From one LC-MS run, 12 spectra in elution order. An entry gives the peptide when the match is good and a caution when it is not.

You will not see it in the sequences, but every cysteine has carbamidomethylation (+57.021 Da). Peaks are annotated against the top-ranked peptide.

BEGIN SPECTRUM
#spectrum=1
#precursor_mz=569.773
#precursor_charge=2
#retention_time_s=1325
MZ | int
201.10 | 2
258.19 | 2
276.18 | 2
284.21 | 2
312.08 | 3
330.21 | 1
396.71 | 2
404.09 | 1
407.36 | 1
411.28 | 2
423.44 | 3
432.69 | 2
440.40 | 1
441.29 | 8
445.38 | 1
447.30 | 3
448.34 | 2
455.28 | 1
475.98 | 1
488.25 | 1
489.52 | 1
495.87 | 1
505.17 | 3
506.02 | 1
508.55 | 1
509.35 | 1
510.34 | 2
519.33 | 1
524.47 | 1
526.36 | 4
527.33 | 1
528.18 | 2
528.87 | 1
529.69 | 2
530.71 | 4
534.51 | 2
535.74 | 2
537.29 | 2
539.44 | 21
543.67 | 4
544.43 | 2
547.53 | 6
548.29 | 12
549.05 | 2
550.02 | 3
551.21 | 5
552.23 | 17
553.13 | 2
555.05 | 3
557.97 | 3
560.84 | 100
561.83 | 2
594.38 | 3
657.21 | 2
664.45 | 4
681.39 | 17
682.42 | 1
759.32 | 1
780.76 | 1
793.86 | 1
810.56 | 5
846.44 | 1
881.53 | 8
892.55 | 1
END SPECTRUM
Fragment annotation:
prec-H2O 2+ 560.84
y(5) 681.39
y(7) 881.53
y(7) 2+ or b(4)-NH3 441.29
y(6) 810.56
y(4) 594.38
b(3)-NH3 312.08
y(3) 447.30
y(5) isotope 682.42
Peptide: QEAESFK(carb)EK (0.85)
Monoisotopic mass: 1137.5302 Da
Explained intensity: 48%
Organism: Bacillus subtilis

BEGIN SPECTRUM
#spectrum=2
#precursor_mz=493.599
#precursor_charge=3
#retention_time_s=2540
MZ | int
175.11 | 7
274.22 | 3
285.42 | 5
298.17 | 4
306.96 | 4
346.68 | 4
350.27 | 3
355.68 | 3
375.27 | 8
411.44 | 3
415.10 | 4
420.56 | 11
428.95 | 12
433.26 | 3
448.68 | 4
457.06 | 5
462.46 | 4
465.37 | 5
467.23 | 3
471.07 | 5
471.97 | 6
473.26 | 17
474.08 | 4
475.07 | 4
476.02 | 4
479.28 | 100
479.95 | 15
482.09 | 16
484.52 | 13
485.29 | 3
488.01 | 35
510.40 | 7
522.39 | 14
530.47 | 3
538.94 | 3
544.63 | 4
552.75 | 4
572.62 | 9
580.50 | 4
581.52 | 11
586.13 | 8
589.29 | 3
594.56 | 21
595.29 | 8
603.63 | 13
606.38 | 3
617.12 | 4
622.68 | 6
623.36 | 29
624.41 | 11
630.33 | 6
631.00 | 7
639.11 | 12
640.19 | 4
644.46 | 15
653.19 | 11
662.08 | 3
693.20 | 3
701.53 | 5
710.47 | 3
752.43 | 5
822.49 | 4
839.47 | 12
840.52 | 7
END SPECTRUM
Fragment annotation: no assignments
Peptide: none found

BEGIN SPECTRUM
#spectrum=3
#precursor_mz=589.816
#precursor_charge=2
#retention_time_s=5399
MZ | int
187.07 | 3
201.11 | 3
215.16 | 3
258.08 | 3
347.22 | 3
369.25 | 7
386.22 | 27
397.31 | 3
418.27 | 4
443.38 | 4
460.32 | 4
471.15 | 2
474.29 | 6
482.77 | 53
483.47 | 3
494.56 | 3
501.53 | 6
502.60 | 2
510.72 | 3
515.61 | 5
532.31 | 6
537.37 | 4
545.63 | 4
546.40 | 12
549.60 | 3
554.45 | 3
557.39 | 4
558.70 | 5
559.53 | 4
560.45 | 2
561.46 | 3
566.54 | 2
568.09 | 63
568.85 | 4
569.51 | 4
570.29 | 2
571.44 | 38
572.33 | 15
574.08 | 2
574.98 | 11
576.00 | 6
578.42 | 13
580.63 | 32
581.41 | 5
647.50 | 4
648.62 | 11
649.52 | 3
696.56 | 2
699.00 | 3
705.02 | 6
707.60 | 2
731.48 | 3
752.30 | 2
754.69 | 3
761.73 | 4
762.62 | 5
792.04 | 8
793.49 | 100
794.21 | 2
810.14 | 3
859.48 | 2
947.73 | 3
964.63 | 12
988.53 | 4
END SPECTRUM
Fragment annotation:
y(7) 793.49
y(8) 2+ 482.77
prec-H2O 2+ 580.63
b(3) 386.22
y(8) 964.63
b(3)-NH3 369.25
y(4) 418.27
a(2) 187.07
b(2) 215.16
y(6) 696.56
Peptide: DVK(carb)PFMSIAK (0.90)
Monoisotopic mass: 1177.6165 Da
Explained intensity: 42%
Organism: Bacillus subtilis

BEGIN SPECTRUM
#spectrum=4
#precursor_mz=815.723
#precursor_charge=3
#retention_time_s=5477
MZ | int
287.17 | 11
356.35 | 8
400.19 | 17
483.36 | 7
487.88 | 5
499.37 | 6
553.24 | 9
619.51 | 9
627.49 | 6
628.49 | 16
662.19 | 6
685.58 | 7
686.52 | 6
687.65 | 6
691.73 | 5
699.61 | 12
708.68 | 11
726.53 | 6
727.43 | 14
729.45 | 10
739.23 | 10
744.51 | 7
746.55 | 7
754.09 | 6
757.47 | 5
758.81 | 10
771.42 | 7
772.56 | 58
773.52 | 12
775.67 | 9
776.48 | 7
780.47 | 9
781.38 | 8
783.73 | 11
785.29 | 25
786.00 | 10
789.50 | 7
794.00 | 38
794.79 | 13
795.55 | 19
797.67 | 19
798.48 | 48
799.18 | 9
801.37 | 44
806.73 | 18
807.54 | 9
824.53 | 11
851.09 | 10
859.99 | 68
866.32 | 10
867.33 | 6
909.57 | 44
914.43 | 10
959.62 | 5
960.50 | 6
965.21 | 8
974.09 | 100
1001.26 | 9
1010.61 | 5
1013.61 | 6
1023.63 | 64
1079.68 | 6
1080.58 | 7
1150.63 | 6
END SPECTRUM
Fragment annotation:
y(18) 2+ 974.09
y(16) 2+ 859.99
y(19) 2+ 1023.63
b(8) 798.48
y(17) 2+ 909.57
b(4) 400.19
b(7) 727.43
y(15) 2+ 824.53
b(3) 287.17
y(21) 3+ 758.81
y(16)-H2O 2+ 851.09
b(8)-H2O 780.47
y(18)-H2O 2+ 965.21
b(5) 499.37
y(13) 2+ 726.53
Peptide: (carb)-GADLVEVAPVYDHSEQTANTASK (0.35)

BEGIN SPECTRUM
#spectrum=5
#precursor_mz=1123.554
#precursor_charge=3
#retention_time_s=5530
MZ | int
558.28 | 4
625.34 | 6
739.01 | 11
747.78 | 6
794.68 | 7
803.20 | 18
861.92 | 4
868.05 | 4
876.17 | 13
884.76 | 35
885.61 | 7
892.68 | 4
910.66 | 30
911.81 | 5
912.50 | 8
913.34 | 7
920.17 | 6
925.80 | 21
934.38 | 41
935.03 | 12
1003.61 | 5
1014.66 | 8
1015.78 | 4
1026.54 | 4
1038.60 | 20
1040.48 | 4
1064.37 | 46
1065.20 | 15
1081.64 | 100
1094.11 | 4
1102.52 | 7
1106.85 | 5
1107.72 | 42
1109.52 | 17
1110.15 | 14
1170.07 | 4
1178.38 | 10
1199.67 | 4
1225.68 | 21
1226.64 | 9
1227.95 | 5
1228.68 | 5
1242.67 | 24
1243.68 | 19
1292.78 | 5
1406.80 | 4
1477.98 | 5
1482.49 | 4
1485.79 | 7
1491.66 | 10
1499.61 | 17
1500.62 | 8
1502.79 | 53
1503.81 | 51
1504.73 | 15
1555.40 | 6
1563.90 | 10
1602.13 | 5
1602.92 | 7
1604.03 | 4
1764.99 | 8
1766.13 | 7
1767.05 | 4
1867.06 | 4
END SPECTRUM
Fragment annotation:
y(13) 1502.79
y(13) isotope 1503.81
y(18) 2+ 1064.37
b(15) 2+ 934.38
b(14) 2+ 884.76
b(10) 1242.67
b(20)-H2O 2+ or b(10)-NH3 1225.68
b(10) isotope 1243.68
b(13) 2+ 803.20
b(25) 2+ 1499.61
b(12) 2+ 739.01
b(19) 2+ 1178.38
y(15) 1764.99
y(9) 1014.66
y(15) isotope 1766.13
y(13)-NH3 1485.79
b(27)-H2O 2+ 1602.92
b(15) 1867.06
y(5) 558.28
b(8) 1026.54
Peptide: (carb)-RLQEQSLQSEPHQYVPLYDIQSQADQPK (0.35)

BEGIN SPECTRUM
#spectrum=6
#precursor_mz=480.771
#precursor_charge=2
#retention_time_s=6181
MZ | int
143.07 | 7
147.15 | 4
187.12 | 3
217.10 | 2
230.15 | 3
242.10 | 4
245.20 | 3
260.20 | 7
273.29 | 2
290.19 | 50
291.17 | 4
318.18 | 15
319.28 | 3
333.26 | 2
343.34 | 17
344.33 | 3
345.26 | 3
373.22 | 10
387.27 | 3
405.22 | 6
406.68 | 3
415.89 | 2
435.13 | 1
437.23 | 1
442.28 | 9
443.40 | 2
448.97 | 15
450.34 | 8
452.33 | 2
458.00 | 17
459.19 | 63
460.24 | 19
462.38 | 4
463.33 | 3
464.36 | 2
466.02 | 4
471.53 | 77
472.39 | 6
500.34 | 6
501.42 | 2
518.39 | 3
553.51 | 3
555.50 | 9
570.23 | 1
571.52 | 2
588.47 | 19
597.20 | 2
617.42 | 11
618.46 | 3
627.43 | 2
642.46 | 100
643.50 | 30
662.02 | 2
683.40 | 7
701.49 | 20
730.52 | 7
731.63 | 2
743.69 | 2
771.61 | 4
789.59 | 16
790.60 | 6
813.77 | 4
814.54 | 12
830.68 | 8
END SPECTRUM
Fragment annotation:
prec-H2O 2+ 471.53
y(6) or b(6) 701.49
y(5) 588.47
b(7) 814.54
b(3) or y(3) 373.22
y(4)-H2O 442.28
y(7) 830.68
b(2)-H2O 242.10
y(1) 147.15
Peptide: (carb)-SELQSLLK (0.85)
Monoisotopic mass: 959.5288 Da
Explained intensity: 24%
Organism: Bacillus subtilis

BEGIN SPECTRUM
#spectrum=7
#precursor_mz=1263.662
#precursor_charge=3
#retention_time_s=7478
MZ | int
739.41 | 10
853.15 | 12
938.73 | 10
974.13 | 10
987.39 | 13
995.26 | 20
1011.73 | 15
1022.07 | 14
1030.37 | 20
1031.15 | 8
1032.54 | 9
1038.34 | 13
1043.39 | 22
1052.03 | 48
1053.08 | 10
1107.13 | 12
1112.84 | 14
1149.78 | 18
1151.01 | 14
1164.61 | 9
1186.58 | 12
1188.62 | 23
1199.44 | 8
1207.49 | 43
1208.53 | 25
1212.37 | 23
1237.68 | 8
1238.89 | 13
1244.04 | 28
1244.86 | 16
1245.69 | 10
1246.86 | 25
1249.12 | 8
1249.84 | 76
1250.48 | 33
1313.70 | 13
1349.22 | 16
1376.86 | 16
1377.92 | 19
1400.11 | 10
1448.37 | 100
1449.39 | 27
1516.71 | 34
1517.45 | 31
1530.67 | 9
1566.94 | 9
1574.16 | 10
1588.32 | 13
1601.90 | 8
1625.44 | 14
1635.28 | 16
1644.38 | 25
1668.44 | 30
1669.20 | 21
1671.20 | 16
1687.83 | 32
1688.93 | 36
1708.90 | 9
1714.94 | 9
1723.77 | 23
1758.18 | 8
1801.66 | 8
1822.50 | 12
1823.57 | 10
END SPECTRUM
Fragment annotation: no assignments
Peptide: no reliable match

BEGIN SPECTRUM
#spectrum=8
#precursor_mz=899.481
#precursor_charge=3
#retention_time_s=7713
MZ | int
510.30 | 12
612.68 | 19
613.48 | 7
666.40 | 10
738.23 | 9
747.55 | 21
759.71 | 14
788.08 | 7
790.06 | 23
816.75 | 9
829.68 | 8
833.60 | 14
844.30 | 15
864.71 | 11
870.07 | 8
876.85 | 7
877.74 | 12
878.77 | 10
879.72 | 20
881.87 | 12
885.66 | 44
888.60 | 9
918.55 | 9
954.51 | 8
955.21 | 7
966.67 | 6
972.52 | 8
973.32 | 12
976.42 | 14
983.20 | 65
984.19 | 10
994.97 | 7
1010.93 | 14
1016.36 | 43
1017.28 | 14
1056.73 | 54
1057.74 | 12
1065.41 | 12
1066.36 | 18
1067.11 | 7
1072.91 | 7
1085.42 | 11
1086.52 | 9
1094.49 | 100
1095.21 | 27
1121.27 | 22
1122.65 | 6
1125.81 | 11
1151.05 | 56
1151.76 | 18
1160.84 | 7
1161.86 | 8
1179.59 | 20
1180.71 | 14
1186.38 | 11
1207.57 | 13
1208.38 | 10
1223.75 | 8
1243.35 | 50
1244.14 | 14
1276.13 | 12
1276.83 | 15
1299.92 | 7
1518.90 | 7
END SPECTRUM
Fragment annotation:
y(21) 2+ 1094.49
y(22) 2+ 1151.05
y(20)-H2O 2+ 1056.73
y(19) 2+ 1016.36
y(7) 747.55
y(16) 2+ 879.72
y(11) 1179.59
b(13) 2+ 612.68
b(23)-H2O 2+ 1151.76
y(15) 2+ 844.30
y(11) isotope 1180.71
b(15) 2+ 759.71
y(23) 2+ 1207.57
b(25) 2+ 1276.13
b(5) 510.30
b(9)-H2O or y(25)-H2O 3+ 864.71
b(7) 666.40
b(17) 2+ 816.75
y(8) 918.55
b(13) 1223.75
y(18) 2+ 972.52
y(11)-H2O 1161.86
b(23) 2+ 1160.84
b(16) 2+ 788.08
b(19)-H2O 2+ 966.67
y(10) 1122.65
Peptide: SPVILGVSEGAGRYMGGFK(carb)TVVAMVK (0.85)
Monoisotopic mass: 2695.4190 Da
Explained intensity: 48%
Organism: Bacillus subtilis

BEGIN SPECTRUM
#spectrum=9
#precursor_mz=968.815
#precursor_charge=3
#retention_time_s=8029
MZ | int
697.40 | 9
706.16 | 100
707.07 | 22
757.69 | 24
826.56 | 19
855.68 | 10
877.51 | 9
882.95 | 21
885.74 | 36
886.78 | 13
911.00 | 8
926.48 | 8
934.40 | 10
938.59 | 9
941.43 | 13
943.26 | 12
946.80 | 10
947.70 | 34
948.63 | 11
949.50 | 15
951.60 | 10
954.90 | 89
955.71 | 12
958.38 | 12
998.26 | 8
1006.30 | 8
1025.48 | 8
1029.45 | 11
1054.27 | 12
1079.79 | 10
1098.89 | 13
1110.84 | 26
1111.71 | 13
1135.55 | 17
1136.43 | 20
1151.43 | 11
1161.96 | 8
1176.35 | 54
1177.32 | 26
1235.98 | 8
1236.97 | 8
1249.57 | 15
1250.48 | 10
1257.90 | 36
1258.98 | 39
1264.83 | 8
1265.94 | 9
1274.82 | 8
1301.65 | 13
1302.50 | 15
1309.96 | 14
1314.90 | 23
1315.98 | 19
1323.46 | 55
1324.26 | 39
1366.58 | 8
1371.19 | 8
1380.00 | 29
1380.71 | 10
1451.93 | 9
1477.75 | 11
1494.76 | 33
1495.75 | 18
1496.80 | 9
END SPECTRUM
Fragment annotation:
y(12) 2+ 706.16
b(23) 2+ 1323.46
b(21) 2+ 1176.35
b(22) 2+ 1257.90
y(15) 2+ 885.74
b(13) 1494.76
b(24) 2+ 1380.00
b(20) 2+ 1110.84
b(15) 2+ 882.95
b(13) isotope 1495.75
b(10) 1135.55
b(8) 949.50
b(19) 2+ 1054.27
y(24) 2+ 1380.71
b(18) 2+ 1025.48
y(22) 2+ 1274.82
Peptide: (carb)-TVLYDGRTGEPFDNRVSVGIMYMIK (0.85)
Monoisotopic mass: 2903.4310 Da
Explained intensity: 39%
Organism: Bacillus subtilis

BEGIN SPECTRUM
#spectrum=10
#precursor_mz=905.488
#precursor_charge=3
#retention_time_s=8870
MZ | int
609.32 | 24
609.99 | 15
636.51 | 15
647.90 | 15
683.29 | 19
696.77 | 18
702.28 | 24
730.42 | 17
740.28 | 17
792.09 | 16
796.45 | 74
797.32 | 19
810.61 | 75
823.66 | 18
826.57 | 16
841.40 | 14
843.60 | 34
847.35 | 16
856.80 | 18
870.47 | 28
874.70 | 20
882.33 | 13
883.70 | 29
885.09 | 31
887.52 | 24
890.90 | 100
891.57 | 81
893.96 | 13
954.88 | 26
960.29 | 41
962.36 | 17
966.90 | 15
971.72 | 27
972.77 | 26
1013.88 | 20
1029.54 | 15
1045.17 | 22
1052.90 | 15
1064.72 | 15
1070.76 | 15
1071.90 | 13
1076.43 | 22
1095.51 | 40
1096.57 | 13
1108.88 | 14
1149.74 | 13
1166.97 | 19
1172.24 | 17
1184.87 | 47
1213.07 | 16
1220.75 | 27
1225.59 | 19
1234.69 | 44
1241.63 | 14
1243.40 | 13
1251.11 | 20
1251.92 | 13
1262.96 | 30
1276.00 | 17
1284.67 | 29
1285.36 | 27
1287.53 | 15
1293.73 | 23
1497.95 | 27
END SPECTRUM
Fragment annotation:
y(14) 2+ 810.61
b(6) 796.45
b(20) 2+ 1184.87
y(17) 2+ 960.29
b(9) 1095.51
y(7) 843.60
b(22) 2+ 1284.67
b(13) 1497.95
y(8) 971.72
b(6) isotope 797.32
y(6) 730.42
y(7)-NH3 826.57
y(9) 1070.76
b(9) isotope 1096.57
b(10)-NH3 or y(20)-H2O 2+ 1149.74
Peptide: (carb)-LELRQLPSDASEDFVQILRNVTK (0.70)

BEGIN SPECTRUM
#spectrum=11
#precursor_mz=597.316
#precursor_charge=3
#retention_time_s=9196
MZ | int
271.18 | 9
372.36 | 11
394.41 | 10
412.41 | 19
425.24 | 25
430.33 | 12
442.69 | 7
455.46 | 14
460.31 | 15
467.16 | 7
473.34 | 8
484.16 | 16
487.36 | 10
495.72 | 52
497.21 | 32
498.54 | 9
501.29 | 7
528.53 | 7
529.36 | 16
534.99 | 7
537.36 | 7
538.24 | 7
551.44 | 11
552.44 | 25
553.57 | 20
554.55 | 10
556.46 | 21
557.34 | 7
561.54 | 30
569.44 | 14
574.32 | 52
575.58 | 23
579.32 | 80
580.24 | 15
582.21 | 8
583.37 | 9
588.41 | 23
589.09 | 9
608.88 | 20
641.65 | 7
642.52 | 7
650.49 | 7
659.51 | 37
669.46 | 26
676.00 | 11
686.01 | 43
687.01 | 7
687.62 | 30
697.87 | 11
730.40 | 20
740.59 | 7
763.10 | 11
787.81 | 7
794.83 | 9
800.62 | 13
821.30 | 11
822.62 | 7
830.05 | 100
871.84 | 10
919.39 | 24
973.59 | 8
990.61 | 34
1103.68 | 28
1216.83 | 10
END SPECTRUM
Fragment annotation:
b(16) 2+ 830.05
y(6) 574.32
b(9) 2+ 495.72
b(13)-H2O 2+ 686.01
b(12) 2+ 659.51
b(9) 990.61
y(7) 687.62
b(10) 1103.68
y(7)-H2O 669.46
b(10) 2+ 552.44
b(8) 919.39
y(6)-H2O 556.46
b(11) 2+ 608.88
b(14) 2+ 730.40
b(5) 529.36
b(8) 2+ 460.31
y(5)-H2O 455.46
y(8) 800.62
b(4) 430.33
b(16)-H2O 2+ 821.30
b(11) 1216.83
y(9) 871.84
b(15) 2+ 794.83
y(5) 473.34
b(9)-NH3 973.59
b(12)-H2O 2+ 650.49
a(5) 501.29
Peptide: NAEDVYNLALITAAQAL (0.90)
Monoisotopic mass: 1788.9258 Da
Explained intensity: 56%
Organism: Bacillus subtilis

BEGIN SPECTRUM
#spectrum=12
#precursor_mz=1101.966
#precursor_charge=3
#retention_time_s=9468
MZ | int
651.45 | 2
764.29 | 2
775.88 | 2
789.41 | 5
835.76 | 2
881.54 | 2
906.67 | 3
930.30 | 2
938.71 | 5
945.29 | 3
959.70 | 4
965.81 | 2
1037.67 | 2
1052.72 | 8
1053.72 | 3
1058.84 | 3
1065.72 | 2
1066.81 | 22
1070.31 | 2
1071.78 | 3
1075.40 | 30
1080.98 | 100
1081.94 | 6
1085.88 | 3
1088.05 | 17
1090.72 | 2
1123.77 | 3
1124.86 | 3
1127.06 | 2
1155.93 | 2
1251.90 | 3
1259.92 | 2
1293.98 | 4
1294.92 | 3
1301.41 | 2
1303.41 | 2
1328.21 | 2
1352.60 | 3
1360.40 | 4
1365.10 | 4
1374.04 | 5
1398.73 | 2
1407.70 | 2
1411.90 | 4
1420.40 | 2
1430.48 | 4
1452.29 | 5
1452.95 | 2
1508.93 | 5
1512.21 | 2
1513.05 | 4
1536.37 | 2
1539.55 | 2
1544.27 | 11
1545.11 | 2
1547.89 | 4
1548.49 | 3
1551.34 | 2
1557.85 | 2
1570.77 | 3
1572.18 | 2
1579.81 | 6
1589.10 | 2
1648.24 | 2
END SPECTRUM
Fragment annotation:
b(29) 2+ 1544.27
y(10) 1052.72
b(30) 2+ 1579.81
y(13) 1365.10
y(10) isotope 1053.72
y(11) 1123.77
y(12) 1251.90
b(21) 2+ 1127.06
Peptide: (carb)-ALAELPSREGLLSM(ox)LLSVLQAPVRNLALAAK (0.30)

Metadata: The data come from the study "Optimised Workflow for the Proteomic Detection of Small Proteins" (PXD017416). The sample material stems from Bacillus subtilis subsp. subtilis str. 168. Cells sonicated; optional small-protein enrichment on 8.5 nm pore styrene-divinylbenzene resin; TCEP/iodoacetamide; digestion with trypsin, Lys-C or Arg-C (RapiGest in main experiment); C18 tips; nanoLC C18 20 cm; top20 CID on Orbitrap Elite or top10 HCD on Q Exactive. Recorded for this sample: strain: 168 trp+; material: cells; extract: Lys-C digest; method: LTQ Orbitrap Elite, CID. Proteins were digested with trypsin. Fragmentation = CID. Fragment tolerance: 0.5 m/z.